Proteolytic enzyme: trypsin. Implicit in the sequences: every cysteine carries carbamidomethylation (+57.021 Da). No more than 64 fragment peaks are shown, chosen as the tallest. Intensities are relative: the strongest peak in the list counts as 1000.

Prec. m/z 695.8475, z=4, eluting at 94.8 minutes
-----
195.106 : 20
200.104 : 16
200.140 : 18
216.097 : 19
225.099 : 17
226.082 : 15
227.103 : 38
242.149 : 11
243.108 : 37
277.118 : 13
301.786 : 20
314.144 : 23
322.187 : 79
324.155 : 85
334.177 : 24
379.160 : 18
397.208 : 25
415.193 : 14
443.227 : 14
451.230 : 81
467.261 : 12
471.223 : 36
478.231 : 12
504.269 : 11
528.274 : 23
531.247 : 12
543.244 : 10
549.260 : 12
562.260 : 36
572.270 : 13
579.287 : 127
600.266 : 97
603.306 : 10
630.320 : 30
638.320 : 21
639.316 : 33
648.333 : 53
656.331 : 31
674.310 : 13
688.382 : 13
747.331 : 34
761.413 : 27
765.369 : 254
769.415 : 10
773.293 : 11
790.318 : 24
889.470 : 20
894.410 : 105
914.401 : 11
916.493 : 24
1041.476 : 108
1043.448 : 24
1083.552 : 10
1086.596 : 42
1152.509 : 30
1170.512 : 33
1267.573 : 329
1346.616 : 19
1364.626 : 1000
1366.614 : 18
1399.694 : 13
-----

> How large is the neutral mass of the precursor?
It comes to 2779.361 Da, via (m/z − 1.00728) × 4.

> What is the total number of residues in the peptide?
Length: 23 residues.

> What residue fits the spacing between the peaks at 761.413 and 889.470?
The difference is 128.057, which corresponds to glutamine (Q), residue mass 128.059.

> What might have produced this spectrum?
GLYSQVLQTAQNIPPEFEWQEFR (confident)

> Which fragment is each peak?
{"int. AQ": 200.10, "int. SQ": 216.10, "int. PE": 227.10, "int. LQ": 242.15, "int. QN": 243.11, "int. EF": 277.12, "int. AQN": 314.14, "y2": 322.19, "int. PPE": 324.16, "b3": 334.18, "int. YSQ": 379.16, "int. TAQN": 415.19, "y3": 451.23, "int. PPEF": 471.22, "int. YSQV": 478.23, "b5-H2O": 531.25, "b5": 549.26, "y4-NH3": 562.26, "y4": 579.29, "int. PPEFE": 600.27, "b6-H2O": 630.32, "b6": 648.33, "y10-NH3²⁺": 674.31, "b7": 761.41, "y5": 765.37, "b8": 889.47, "y6": 894.41, "y7": 1041.48, "y8-H2O": 1152.51, "y8": 1170.51, "y9": 1267.57, "y10-H2O": 1346.62, "y10": 1364.63, "b13-NH3": 1399.69}

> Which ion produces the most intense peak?
Identity of m/z 1364.626: y10 - the last 10 residues (PPEFEWQEFR), charge 1+.

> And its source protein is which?
PH domain-containing protein (SMACR_06313, A0A8S9A2Y7), residues 251 to 273.

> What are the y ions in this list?
y2, y3, y4, y5, y6, y7, y8, y9 and y10.